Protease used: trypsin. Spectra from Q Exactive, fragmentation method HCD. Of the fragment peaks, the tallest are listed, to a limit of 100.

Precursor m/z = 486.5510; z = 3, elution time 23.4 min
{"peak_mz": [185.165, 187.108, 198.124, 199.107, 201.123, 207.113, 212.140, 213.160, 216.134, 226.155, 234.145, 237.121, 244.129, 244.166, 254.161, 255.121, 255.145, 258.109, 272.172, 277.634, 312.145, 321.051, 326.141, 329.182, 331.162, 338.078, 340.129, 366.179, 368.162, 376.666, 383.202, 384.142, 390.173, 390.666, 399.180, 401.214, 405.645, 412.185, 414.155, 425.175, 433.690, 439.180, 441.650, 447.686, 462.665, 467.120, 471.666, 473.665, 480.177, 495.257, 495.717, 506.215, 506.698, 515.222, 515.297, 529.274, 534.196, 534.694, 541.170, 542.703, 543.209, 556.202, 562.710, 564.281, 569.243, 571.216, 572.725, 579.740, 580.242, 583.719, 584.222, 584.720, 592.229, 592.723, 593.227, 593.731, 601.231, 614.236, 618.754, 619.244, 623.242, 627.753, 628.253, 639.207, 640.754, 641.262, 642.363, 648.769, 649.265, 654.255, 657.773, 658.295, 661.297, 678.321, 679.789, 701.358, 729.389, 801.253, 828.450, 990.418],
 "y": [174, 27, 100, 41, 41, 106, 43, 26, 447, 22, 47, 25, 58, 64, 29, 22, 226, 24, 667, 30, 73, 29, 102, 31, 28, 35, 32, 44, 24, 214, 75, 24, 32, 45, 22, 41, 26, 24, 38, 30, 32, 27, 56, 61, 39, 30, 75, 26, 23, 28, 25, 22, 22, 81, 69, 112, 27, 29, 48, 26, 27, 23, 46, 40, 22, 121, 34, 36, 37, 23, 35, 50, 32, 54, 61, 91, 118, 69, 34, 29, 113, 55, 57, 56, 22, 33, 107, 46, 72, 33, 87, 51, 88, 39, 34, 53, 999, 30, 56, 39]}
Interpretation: VITNANENYEPR with a calcium ion in place of two protons (+37.947 Da) (unlocalised) 90%
Peak labels: [(272.172, "y2"), (401.214, "y3"), (564.281, "y4"), (678.321, "y5"), (480.177, "y7++"), (572.725, "y9++"), (623.242, "y10++"), (679.789, "y11++"), (213.160, "b2"), (254.161, "y2-H2O"), (255.145, "y2-NH3"), (383.202, "y3-H2O"), (661.297, "y5-NH3"), (414.155, "y6-H2O++"), (471.666, "y7-NH3++"), (506.698, "y8-H2O++"), (614.236, "y10-H2O++"), (185.165, "a2"), (329.182, "internal ITN"), (467.120, "internal NANE[Cation:Ca]")]